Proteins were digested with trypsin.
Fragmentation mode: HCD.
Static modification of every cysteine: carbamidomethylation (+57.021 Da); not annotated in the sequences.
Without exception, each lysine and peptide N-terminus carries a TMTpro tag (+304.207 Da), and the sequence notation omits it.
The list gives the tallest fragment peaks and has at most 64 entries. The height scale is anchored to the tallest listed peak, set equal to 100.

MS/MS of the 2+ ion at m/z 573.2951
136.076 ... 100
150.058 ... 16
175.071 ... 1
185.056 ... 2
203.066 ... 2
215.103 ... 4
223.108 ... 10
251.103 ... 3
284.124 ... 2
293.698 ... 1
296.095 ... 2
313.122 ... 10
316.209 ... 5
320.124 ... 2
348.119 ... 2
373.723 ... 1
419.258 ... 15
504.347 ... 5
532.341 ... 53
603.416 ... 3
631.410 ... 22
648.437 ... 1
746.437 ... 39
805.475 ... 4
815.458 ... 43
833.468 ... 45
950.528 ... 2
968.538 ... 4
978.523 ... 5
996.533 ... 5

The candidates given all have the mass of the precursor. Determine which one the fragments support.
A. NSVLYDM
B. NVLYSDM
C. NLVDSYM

Answer: C, NLVDSYM. Matched ions (b and y): 3 for A, 4 for B and 8 for C.

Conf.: 0.99
Peak identities:
y1 +M: 150.058
y2 +Y: 313.122
b1 +N: 419.258
b2 +L: 532.341
b3 +V: 631.410
b4 +D: 746.437
b5 +S: 833.468
b6 +Y: 996.533
b5-H2O: 815.458
b6-H2O: 978.523
a2: 504.347
a3: 603.416
a5: 805.475
a6: 968.538
int(DS-CO): 175.071
int(DS-H2O): 185.056
int(DS): 203.066
int(VD): 215.103
int(SY-CO): 223.108
int(SY): 251.103
Y immonium: 136.076